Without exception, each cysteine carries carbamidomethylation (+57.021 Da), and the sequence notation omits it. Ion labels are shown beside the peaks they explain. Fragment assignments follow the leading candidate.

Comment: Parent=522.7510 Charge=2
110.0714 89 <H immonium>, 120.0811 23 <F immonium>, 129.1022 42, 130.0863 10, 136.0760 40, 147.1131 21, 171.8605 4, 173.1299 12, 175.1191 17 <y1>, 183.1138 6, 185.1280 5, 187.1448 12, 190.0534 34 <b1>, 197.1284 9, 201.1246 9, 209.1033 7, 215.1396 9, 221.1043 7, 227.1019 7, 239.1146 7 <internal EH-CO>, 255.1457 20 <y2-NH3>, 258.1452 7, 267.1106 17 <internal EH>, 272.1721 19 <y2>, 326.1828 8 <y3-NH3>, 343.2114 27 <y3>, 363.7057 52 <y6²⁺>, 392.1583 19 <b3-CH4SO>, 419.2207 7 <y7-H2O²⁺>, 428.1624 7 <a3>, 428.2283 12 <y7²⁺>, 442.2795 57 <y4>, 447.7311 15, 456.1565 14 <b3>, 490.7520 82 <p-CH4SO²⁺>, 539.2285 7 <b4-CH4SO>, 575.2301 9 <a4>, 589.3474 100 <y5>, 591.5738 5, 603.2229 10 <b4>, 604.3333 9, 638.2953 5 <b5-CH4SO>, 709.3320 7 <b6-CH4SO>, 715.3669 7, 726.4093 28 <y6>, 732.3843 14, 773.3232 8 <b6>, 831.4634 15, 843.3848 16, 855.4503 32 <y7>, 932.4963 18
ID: (ac)-M(ox)EHFVAPR
Confidence in the match: high, 99%
Mods: acetylation on the N-terminus and oxidation on M1 | Theoretical neutral mass: 1043.4859 Da | Precursor mass error: +1.5 ppm | Precursor neutral mass: 1043.487 Da | Order not shown by the fragments: none

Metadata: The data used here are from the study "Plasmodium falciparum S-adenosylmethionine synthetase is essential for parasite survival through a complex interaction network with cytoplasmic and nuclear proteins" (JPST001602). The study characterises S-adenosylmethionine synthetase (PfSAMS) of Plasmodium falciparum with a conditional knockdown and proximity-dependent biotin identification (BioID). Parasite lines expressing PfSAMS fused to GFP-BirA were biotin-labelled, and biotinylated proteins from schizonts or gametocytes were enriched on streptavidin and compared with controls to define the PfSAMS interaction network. Recorded for this sample: organism: Plasmodium falciparum; strain: NF54; extract: streptavidin pull-down of biotinylated proteins; method: nanoLC-MS/MS Orbitrap Exploris 480 DDA positive mode. Peptides were produced with trypsin as the protease. Fragmentation was carried out by HCD.